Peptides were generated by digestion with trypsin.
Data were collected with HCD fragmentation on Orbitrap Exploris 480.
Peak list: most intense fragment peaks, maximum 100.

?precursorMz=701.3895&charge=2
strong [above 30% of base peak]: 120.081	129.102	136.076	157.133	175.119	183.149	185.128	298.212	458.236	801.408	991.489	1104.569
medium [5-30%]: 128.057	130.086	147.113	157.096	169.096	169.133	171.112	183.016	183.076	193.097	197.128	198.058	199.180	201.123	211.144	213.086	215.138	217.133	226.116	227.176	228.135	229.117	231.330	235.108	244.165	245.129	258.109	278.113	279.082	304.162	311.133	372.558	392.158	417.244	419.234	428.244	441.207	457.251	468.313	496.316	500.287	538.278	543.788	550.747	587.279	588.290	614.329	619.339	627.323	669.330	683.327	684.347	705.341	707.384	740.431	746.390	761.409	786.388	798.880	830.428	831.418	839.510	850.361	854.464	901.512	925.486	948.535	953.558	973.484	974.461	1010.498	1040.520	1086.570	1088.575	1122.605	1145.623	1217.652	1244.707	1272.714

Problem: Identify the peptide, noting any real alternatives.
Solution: AILLW(+3.99)TLEPGER
Conf.: good

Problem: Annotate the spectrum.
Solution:
m/z 157.13: a2
m/z 175.12: y1
m/z 185.13: b2
m/z 298.21: b3
m/z 304.16: y2
m/z 441.21: y4-NH3
m/z 458.24: y4
m/z 543.79: y9-H2O(2+)
m/z 587.28: y5
m/z 801.41: y7
m/z 974.46: y8-NH3
m/z 991.49: y8
m/z 1104.57: y9
m/z 1217.65: y10

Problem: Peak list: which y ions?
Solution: y1, y2, y4, y5, y7, y8, y9 and y10.